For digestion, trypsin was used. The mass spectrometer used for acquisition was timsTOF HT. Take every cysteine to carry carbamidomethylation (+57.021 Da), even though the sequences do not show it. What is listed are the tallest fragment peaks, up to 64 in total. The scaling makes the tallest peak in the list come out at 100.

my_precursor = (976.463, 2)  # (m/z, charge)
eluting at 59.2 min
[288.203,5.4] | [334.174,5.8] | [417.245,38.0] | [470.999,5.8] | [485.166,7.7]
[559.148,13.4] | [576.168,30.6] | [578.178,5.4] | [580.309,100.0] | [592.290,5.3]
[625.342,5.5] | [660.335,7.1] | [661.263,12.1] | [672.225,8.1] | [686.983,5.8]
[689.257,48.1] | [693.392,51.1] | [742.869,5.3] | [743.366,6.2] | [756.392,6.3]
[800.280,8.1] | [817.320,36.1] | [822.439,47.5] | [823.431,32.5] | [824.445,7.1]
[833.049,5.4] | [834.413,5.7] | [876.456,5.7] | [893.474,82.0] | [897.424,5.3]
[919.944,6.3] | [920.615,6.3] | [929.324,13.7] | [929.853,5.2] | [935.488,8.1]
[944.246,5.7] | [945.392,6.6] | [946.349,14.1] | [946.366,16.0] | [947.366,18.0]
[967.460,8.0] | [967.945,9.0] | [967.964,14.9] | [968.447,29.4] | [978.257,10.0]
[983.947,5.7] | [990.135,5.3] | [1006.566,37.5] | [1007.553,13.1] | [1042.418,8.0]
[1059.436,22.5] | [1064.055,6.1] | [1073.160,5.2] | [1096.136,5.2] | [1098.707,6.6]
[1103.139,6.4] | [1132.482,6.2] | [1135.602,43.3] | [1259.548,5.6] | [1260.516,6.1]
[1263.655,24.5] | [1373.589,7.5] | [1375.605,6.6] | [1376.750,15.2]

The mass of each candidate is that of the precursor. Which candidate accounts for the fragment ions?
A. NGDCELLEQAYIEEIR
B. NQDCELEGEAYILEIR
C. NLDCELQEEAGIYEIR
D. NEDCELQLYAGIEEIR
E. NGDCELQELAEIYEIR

Candidate E: NGDCELQELAEIYEIR. Matches among the b and y ions: 9 for A, 4 for B, 4 for C, 2 for D and 15 for E.

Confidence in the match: almost certain
Assignments: [(288.20, "y2"), (417.25, "y3"), (580.31, "y4"), (693.39, "y5"), (822.44, "y6"), (893.47, "y7"), (1006.57, "y8"), (1135.60, "y9"), (1263.66, "y10"), (1376.75, "y11"), (576.17, "b5"), (689.26, "b6"), (817.32, "b7"), (946.35, "b8"), (1059.44, "b9"), (876.46, "y7-NH3"), (559.15, "b5-NH3"), (672.23, "b6-NH3"), (800.28, "b7-NH3"), (929.32, "b8-NH3"), (1042.42, "b9-NH3"), (661.26, "a6"), (967.46, "precursor-H2O^2"), (967.95, "precursor-NH3^2"), (967.96, "precursor-H2O^2 iso1")]